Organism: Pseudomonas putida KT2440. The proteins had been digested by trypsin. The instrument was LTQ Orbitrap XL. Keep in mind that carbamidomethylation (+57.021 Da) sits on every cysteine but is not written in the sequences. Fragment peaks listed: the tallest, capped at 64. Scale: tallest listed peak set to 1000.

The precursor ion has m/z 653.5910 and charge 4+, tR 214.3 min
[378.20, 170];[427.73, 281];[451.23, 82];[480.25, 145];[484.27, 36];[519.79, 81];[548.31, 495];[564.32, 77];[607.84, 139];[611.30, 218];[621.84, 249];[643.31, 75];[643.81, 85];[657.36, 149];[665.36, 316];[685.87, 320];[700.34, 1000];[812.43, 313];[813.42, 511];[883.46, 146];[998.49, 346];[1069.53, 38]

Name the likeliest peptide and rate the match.
RLYHGQVIAGFAGATADAFTLFER, 0.99

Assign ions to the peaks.
378.20 = b6++; 427.73 = b7++; 451.23 = y3; 484.27 = b8++; 519.79 = b9++; 548.31 = b10++; 564.32 = y4; 621.84 = b11++; 657.36 = b12++; 665.36 = y5; 685.87 = b13++; 812.43 = y6; 883.46 = y7; 998.49 = y8; 1069.53 = y9

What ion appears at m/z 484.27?
It is b8++ at m/z 484.27: the first 8 residues (RLYHGQVI), charge 2+.

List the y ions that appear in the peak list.
y3, y4, y5, y6, y7, y8 and y9.

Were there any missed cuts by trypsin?
1, namely after R1.

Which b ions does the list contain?
b6, b7, b8, b9, b10, b11, b12 and b13.